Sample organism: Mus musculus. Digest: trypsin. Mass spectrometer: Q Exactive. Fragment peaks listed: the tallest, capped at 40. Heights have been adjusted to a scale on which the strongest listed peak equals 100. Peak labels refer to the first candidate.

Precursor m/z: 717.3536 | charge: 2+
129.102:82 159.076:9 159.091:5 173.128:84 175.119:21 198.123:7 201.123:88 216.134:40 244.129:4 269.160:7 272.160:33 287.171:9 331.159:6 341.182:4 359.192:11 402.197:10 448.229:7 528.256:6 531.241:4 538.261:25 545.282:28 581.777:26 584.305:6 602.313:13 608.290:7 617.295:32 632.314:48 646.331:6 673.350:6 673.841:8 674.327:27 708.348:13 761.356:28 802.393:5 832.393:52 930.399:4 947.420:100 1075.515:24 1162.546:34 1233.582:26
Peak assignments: 159.08 int(AS) | 159.09 immonium W | 173.13 a(2) | 175.12 y(1) | 198.12 int(SK-H2O) | 201.12 b(2) | 216.13 int(SK) | 244.13 int(KD) | 269.16 int(ASK-H2O) | 272.16 b(3) | 287.17 int(ASK) | 331.16 int(SKD) | 341.18 b(4)-H2O | 359.19 b(4) | 402.20 int(ASKD) | 448.23 y(3) | 528.26 y(4)-NH3 | 538.26 y(9)++ | 545.28 y(4) | 581.78 y(10)++ | 584.31 b(6)-H2O | 602.31 b(6) | 608.29 y(11)-H2O++ | 617.30 y(11)++ | 632.31 y(5) | 673.35 b(7) | 673.84 y(12)++ | 708.35 parent-H2O++ | 761.36 y(6) | 802.39 b(8) | 832.39 y(7) | 930.40 y(8)-NH3 | 947.42 y(8) | 1075.52 y(9) | 1162.55 y(10) | 1233.58 y(11)
Proposed peptide: SLASKDAESPSWR (0.99)
Mods: none; Monoisotopic mass: 1432.6947 Da; Error: -1.4 ppm; Share of listed intensity explained: 87%; Bond coverage: 11 of 12; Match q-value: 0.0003; From protein: Unconventional myosin-Ic (Myo1c, Q9WTI7); Stretches of unproven order: S11-W12